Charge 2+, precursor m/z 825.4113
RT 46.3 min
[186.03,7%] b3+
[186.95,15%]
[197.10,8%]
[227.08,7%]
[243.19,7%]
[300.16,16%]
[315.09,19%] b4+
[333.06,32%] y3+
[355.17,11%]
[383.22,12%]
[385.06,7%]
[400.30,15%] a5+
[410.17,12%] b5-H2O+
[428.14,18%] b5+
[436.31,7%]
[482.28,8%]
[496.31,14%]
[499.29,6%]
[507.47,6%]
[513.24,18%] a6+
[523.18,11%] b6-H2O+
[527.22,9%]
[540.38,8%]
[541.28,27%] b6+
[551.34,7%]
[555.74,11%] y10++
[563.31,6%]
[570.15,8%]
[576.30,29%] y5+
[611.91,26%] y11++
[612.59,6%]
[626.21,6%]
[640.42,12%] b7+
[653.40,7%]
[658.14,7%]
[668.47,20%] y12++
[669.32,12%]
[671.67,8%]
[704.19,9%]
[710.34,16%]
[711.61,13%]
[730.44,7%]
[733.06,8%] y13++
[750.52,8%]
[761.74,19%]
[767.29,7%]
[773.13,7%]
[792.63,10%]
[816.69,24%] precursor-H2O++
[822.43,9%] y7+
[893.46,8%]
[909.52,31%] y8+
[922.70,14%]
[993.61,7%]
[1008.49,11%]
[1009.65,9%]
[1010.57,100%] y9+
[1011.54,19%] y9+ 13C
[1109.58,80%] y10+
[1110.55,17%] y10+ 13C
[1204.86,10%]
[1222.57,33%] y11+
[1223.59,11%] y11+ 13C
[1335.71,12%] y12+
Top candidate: GAGELLVTSMDKDGTR
Posterior probability: 0.99
Molecular formula: C67H116N20O26S
Calculated monoisotopic mass: 1648.8090 Da
Intensity explained: 62%
Backbone bonds with an ion: 9 of 15
Neutral mass: 1648.808 Da

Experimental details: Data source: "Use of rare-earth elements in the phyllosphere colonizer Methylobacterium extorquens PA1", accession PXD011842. Material from Methylorubrum extorquens PA1 was analysed. Recorded for this sample: strain: PA1; material: bacterial cells. Proteins were proteolysed with trypsin. Instrument: Orbitrap Fusion; fragmentation: HCD. Fragments were measured at unit resolution, so match them within 0.5 m/z.